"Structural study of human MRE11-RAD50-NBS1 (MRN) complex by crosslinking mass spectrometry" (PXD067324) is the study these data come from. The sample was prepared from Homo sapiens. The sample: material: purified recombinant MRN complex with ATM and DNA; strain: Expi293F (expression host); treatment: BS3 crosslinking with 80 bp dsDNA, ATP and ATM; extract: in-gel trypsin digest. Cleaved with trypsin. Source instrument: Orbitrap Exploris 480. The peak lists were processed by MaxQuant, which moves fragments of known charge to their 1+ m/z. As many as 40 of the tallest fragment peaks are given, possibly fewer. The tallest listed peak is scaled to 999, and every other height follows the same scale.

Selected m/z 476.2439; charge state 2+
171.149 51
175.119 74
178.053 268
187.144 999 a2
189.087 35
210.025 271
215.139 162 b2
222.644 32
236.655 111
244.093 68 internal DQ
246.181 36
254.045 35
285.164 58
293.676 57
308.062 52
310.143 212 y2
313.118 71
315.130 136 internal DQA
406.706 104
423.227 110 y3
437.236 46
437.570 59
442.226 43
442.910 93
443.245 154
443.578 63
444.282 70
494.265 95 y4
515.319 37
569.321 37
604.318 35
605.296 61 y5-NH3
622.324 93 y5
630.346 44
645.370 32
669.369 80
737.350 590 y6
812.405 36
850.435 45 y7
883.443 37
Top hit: TLDQAIM[+31.9898]K
Reliability: 90%
PTMs: dioxidation on M7
Theoretical neutral mass: 950.4743 Da
Explained intensity: 55%
Cleavages seen: 6 of 7
Observed mass: 950.473 Da